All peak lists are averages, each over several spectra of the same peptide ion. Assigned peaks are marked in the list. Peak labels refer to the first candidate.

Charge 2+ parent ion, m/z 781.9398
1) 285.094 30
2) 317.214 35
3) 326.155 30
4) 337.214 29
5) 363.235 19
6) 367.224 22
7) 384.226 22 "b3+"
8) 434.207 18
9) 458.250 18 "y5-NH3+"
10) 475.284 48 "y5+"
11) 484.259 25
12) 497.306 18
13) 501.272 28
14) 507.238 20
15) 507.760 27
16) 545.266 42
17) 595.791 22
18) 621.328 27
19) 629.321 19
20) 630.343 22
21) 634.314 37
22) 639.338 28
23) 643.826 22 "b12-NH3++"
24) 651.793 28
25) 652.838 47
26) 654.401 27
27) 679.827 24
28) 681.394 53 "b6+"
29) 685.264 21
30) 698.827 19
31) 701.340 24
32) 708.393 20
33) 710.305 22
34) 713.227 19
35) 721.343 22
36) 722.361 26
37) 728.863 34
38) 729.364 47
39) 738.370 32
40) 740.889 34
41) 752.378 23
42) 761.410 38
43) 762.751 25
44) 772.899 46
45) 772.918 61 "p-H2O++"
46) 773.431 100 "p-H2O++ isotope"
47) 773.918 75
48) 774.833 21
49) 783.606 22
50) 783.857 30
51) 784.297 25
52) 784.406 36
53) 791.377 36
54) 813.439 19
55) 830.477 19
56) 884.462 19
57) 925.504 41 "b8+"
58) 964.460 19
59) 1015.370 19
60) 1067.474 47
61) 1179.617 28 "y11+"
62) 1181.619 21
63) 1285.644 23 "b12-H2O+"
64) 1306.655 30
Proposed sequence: LNRPSIMIYGGTIK
Confidence: good, 90%
Alternatives: none
Elemental formula: C70H119N19O19S | Backbone bonds with an ion: 4 of 13 | Order not shown by the fragments: L1-R3, P4-I6, M7-I8, G10-K14

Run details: Sample: Zea mays. Note that fragmentation was by CID.